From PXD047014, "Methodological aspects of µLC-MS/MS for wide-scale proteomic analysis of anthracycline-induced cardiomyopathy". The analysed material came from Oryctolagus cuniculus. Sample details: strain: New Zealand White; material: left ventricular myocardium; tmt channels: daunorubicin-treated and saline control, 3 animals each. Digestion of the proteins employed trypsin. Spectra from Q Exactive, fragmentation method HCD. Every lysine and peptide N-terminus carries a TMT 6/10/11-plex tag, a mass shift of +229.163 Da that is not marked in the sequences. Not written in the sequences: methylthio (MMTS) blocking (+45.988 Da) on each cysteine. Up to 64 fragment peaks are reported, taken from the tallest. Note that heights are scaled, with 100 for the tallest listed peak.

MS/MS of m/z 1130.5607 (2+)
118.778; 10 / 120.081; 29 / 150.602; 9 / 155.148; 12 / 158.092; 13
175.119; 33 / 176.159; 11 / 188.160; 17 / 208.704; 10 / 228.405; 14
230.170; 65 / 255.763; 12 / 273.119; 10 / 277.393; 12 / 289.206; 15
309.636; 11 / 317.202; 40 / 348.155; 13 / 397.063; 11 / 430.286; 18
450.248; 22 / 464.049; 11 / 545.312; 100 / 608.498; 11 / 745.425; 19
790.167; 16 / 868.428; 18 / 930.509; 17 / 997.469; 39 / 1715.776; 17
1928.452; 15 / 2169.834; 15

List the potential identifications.
SLDLSGQAFDEAFAEFQR
Conf.: 0.99
Could also be: none

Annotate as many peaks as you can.
mz,ion
120.08,imm. F
158.09,y1-NH3
175.12,y1
230.17,whole tag
273.12,int(SGQ)
289.21,a1
317.20,b1
348.16,int(EAF)
430.29,b2
450.25,y3
545.31,b3
745.43,b5
868.43,y7
930.51,b7
997.47,y8